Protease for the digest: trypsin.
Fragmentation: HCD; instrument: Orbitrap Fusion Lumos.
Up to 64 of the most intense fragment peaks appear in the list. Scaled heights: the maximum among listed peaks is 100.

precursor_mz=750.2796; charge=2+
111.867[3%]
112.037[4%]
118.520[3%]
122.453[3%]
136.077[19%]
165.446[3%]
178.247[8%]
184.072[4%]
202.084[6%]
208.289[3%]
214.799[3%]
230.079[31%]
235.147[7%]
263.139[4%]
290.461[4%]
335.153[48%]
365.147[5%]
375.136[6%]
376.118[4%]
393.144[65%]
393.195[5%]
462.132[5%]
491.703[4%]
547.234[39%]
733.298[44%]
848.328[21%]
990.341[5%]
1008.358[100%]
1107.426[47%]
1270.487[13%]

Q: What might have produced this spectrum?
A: {"NDYVC(cam)DGEPDC(cam)R": "99%"}

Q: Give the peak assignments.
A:
- 136.077: Imm-Y
- 202.084: a2
- 230.079: b2
- 235.147: int YV-CO
- 263.139: int YV
- 335.153: y2
- 365.147: a3
- 375.136: b3-H2O
- 376.118: b3-NH3
- 393.144: b3
- 462.132: int C(cam)DGE
- 547.234: y4
- 733.298: y6
- 848.328: y7
- 990.341: y8-H2O
- 1008.358: y8
- 1107.426: y9
- 1270.487: y10

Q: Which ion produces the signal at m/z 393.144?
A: Identity of m/z 393.144: b3 - the first 3 residues (NDY), charge 1+.

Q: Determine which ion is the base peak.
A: The signal at m/z 1008.358 corresponds to y8, namely the last 8 residues (CDGEPDCR), charge 1+.

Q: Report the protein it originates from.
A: Basement membrane proteoglycan (unc-52, Q06561), residues 164 to 175.

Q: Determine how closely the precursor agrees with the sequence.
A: Theoretical m/z 750.2799; mass error -0.4 ppm.